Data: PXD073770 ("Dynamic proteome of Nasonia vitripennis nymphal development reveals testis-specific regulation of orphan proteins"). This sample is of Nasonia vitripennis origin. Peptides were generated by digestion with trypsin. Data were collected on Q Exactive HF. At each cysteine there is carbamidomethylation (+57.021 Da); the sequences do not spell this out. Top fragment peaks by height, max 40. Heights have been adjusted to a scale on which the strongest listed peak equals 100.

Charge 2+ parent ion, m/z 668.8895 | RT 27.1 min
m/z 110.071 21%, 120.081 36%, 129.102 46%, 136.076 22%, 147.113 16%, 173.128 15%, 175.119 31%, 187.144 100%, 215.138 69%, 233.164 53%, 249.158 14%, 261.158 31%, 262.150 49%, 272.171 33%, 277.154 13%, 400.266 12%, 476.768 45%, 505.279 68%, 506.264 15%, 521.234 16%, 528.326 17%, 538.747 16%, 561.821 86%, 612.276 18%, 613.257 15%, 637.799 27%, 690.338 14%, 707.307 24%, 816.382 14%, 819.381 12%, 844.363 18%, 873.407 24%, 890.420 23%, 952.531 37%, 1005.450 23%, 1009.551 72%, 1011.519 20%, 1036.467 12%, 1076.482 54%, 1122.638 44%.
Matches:
1) TILGPNNVQKPR, probability 99%
Chemical formula: C58H101N19O17; Theoretical neutral mass: 1335.7623 Da; Share of listed intensity explained: 48%; Order taken from the database: T1-I2, P5-V8
Fragment matches:
mz,ion
175.119,y(1)
187.144,a(2)
215.138,b(2)
272.171,y(2)
400.266,y(3)
476.768,y(8)^2
505.279,y(9)^2
528.326,y(4)
561.821,y(10)^2
952.531,y(8)
1009.551,y(9)
1122.638,y(10)
Probably mixed in: LFADAEEEEKR, 2+, precursor 668.82. Ions: b(2) 261.158, y(5) 690.338, y(6) 819.381, y(7) 890.420, y(8) 1005.450, y(9) 1076.482